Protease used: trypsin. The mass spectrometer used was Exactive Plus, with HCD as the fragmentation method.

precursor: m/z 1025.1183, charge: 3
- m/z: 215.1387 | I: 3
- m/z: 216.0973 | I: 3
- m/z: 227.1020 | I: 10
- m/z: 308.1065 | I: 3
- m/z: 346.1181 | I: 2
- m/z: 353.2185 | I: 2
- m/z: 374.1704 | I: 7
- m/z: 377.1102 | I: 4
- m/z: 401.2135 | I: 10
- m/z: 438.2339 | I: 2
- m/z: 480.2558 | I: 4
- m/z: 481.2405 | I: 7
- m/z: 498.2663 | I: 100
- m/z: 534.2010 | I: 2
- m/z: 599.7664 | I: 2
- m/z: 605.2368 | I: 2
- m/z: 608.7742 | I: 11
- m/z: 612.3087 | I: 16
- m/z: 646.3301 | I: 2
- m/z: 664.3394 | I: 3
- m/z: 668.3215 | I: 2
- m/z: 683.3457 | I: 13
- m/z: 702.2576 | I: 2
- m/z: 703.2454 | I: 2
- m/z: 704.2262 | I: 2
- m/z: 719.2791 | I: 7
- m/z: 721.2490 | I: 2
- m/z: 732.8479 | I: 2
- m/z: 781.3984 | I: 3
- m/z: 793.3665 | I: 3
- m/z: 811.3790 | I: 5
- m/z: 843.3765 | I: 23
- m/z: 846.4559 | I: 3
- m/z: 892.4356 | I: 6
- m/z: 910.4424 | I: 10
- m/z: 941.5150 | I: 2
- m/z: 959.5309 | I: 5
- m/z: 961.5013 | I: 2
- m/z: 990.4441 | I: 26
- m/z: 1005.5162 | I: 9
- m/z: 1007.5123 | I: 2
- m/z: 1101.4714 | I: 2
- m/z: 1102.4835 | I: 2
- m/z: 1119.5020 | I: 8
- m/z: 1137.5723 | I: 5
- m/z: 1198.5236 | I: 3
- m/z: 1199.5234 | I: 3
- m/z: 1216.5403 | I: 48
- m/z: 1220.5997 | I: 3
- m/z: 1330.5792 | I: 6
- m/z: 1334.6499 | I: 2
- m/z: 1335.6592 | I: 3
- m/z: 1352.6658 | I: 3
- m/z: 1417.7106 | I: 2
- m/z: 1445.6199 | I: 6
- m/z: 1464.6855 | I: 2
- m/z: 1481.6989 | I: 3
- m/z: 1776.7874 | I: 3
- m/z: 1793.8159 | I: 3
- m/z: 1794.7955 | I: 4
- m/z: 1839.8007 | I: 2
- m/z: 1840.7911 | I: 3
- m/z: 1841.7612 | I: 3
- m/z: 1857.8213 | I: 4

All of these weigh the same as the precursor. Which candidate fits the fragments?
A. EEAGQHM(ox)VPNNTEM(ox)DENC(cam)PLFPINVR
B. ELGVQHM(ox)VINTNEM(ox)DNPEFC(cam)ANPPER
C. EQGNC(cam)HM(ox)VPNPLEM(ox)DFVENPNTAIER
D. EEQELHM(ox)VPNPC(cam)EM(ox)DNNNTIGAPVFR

Choice B, ELGVQHM(ox)VINTNEM(ox)DNPEFC(cam)ANPPER. Count the b and y ions that match: 0 for A, 17 for B, 1 for C and 2 for D.

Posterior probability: 0.99
Ions assigned: y3 +PER (401.2135); y4 +P (498.2663); y5 +N (612.3087); y6 +A (683.3457); y7 +C(cam) (843.3765); y8 +F (990.4441); y10 +PE (1216.5403); y10²⁺ (608.7742); y11 +N (1330.5792); y12 +D (1445.6199); b6 (664.3394); b7 +M(ox) (811.3790); b8 +V (910.4424); b10 +IN (1137.5723); b12 +TN (1352.6658); b13 +E (1481.6989); b16 +M(ox)DN (1857.8213); y4-H2O (480.2558); y4-NH3 (481.2405); y9-H2O (1101.4714); y10-H2O (1198.5236); y10-NH3 (1199.5234); y10-H2O²⁺ (599.7664); b6-H2O (646.3301); b7-H2O (793.3665); b8-H2O (892.4356); b9-CH4SO (959.5309); b9-H2O (1005.5162); b11-H2O (1220.5997); b12-H2O (1334.6499); b12-NH3²⁺ (668.3215); b13-CH4SO (1417.7106); b13-NH3 (1464.6855); b13-NH3²⁺ (732.8479); b16-CH4SO (1793.8159); b16-H2O (1839.8007); b16-NH3 (1840.7911); a2 (215.1387); NT internal (216.0973); PE internal (227.1020); FC(cam) internal (308.1065); C(cam)AN internal (346.1181); PEF internal (374.1704); M(ox)DN internal (377.1102); PEFC(cam) internal (534.2010); PEFC(cam)A internal (605.2368); PEFC(cam)AN internal (719.2791); y9-H2O iso1 (1102.4835); b12-H2O iso1 (1335.6592)